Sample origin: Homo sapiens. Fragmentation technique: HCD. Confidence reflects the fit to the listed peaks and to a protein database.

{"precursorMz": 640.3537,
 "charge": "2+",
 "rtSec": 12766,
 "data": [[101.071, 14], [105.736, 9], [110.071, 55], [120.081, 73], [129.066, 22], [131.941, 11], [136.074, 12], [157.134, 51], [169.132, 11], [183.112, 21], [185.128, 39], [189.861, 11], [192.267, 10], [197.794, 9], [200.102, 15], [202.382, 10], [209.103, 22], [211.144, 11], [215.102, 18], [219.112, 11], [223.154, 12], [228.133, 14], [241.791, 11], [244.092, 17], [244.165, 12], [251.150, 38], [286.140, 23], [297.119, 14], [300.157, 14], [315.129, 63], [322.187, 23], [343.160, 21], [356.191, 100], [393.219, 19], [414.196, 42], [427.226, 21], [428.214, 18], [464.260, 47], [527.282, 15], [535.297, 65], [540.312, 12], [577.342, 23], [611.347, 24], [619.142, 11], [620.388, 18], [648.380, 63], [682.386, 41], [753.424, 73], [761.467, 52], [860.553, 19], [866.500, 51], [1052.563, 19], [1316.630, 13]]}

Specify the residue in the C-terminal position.
S (serine).

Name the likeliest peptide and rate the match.
GAVDALAAALAHIS (0.99)

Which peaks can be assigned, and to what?
101.07	a2
110.07	imm. H
129.07	b2
228.13	b3
286.14	internal AVD
300.16	internal DAL
322.19	internal LAH
343.16	b4
356.19	y3
414.20	b5
427.23	y4
527.28	b6
540.31	y5
611.35	y6
682.39	y7
753.42	y8
866.50	y9
1052.56	y11

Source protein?
ATP-dependent RNA helicase DDX50 (DDX50, Q9BQ39), residues 557 to 570.

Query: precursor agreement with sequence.
The m/z calculates to 640.3539, so the error is -0.3 ppm.

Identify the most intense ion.
mz=356.191; ion=y3; description=the last 3 residues (HIS), charge 1+

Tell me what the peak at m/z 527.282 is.
m/z 527.282 represents b6, namely the first 6 residues (GAVDAL), charge 1+.